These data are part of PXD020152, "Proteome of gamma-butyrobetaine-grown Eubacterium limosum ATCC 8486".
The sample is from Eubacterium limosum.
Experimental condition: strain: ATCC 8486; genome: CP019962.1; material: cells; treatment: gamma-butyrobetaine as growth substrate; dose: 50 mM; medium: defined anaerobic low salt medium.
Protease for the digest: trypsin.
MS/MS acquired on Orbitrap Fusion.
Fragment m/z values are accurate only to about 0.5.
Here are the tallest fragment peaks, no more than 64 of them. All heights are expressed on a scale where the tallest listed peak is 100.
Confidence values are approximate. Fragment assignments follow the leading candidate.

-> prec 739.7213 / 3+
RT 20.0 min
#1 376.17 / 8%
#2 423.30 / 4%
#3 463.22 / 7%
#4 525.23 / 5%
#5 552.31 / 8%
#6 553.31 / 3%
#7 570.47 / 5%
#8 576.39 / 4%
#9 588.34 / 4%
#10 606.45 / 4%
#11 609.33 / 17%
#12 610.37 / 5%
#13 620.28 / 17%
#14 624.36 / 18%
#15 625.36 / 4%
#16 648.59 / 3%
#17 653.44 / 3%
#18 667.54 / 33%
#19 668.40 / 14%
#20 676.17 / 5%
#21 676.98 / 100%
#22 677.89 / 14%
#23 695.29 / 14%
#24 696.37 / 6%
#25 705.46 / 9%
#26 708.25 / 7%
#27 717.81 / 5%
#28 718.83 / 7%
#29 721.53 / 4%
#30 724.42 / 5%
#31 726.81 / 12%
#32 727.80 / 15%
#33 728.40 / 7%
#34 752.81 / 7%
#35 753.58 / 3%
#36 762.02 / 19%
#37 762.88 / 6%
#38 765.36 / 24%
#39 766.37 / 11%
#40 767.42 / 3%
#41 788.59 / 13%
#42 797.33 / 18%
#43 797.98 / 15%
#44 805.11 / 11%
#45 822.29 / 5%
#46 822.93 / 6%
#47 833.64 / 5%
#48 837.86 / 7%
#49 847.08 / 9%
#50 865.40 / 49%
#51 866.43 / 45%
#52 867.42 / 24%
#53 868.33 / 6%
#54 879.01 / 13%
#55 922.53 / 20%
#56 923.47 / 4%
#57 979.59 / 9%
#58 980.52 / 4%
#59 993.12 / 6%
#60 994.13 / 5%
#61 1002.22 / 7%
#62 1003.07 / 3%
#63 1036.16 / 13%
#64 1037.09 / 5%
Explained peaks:
* 423.30 = y3
* 552.31 = y4
* 609.33 = y5
* 765.36 = y7
* 866.43 = y8
* 676.98 = y14^2+
* 762.02 = y16^2+
* 797.33 = y17^2+
* 847.08 = y18^2+
* 525.23 = b4
* 624.36 = b5
* 695.29 = b6
* 865.40 = b8
* 922.53 = b9
* 620.28 = b13^2+
* 726.81 = b15^2+
* 805.11 = b17^2+
* 1036.16 = b21^2+
* 788.59 = y17-H2O^2+
* 667.54 = b14-H2O^2+
* 979.59 = y9 or b20^2+
* 553.31 = y4 iso1
* 610.37 = y5 iso1
* 625.36 = b5 iso1
* 696.37 = b6 iso1
* 766.37 = y7 iso1
* 867.42 = y8 iso1
* 923.47 = b9 iso1
What it could be:
1. VDYFVAGIGTGGTITGVGEYLK (confidence 99%)
Modifications: none; Elemental formula: C102H157N23O32; Calculated mass: 2216.1365 Da; Share of listed intensity explained: 69%; Stretches of unproven order: V1-F4, G7-I8, T10-T13, G16-V17, Y20-L21